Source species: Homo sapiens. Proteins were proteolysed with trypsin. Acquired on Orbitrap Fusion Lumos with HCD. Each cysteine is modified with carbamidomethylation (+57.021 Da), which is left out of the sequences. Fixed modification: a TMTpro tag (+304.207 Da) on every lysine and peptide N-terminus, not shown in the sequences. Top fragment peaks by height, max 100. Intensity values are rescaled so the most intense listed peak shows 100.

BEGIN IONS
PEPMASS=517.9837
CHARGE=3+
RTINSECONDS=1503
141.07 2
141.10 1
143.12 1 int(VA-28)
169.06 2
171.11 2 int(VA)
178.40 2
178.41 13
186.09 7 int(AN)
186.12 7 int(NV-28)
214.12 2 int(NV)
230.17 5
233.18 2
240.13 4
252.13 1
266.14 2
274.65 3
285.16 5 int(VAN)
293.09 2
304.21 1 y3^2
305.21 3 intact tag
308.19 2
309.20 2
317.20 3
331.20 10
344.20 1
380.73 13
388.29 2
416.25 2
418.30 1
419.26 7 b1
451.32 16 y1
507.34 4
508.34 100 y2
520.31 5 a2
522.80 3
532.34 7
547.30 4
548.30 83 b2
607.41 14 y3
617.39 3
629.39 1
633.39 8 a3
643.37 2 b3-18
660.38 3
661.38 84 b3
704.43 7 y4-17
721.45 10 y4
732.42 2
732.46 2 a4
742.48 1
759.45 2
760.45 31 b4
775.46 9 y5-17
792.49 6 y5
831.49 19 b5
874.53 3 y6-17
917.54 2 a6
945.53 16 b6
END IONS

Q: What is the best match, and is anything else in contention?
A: NEIVANVGK, near certain, 99%

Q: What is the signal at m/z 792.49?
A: Peak at m/z 792.49, assigned y5: the last 5 residues (ANVGK), charge 1+.

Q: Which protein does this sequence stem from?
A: Leucine-rich repeat flightless-interacting protein 1 (LRRFIP1, Q32MZ4), residues 306 to 314.

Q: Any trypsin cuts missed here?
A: Missed sites: 0.